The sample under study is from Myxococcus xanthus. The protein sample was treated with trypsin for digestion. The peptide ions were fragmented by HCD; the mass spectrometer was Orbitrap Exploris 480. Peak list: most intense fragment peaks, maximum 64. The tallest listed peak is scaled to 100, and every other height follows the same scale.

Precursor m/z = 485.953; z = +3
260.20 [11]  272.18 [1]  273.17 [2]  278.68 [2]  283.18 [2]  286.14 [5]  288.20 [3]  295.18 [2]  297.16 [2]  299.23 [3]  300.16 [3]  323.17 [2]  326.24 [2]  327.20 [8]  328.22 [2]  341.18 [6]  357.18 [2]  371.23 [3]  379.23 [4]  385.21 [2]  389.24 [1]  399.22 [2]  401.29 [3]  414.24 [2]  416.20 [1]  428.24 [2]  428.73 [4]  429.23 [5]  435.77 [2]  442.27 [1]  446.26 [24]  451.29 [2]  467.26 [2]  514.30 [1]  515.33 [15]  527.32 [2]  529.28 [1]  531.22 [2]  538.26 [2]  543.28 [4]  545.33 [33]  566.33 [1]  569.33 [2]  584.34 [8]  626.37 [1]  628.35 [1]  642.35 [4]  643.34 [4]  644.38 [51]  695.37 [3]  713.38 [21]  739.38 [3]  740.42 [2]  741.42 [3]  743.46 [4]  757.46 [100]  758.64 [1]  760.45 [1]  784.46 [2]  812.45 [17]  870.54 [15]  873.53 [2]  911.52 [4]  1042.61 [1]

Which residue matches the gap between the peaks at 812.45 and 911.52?
Observed difference: 99.07. Matching residue: valine (V). Residue mass: 99.07.

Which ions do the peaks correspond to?
| m/z | ion |
|---|---|
| 545.33 | y5 |
| 446.26 | y4 |
| 713.38 | b7 |
| 812.45 | b8 |
| 260.20 | y2 |
| 584.34 | b6 |
| 286.14 | b3 |
| 429.23 | y4-NH3 |
| 911.52 | b9 |
| 743.46 | y7 |
| 695.37 | b7-H2O |
| 371.23 | y3-H2O |
| 414.24 | b4 |
| 273.17 | y5++ |
| 467.26 | b5-H2O |
| 527.32 | y5-H2O |
| 385.21 | internal VVGE |
| 399.22 | internal AVEV |
| 784.46 | a8 |
| 428.24 | y8-NH3++ |
| 1042.61 | y10 |
| 566.33 | b6-H2O |
| 389.24 | y3 |

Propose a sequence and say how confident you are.
GIDKAVEVVVGELK, 0.99
Likely co-fragmented peptide: VLLENLLR, 2+, precursor 485.31. Ions: y2 288.20, b3 326.24, y3 401.29, b5 569.33, y6 757.46, y7 870.54